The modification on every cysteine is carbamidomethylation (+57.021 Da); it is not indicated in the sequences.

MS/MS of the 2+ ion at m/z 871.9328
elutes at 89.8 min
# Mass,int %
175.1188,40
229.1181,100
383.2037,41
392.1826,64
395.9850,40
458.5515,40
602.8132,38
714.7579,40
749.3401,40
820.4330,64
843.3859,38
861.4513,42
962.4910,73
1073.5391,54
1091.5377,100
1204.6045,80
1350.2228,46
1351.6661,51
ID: VEYFLETDKNTLDR
ID confidence: secure
Not ruled out: none
Molecular formula: C77H119N19O27
Calculated mass: 1741.8523 Da
Precursor mass error: -0.7 ppm
Backbone bonds with an ion: 7 of 13
Protein: Heterodisulfide reductase subunit B (hdrB, O66718)
Position in protein: 104-117
Observed mass: 1741.851 Da
Annotated peaks: 175.1188: y1, 229.1181: b2, 392.1826: b3, 602.8132: y10 2+, 861.4513: y7, 962.4910: y8, 1091.5377: y9, 1204.6045: y10

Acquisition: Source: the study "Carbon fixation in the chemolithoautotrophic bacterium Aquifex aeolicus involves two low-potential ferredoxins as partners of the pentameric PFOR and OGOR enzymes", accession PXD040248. The analysed material came from Aquifex aeolicus. Recorded for this sample: strain: VF5; material: cells; medium: SME mineral medium with H2/CO2 and thiosulfate; time: late exponential phase; extract: soluble fraction. The protein sample was treated with trypsin for digestion. Acquisition: HCD on Q Exactive.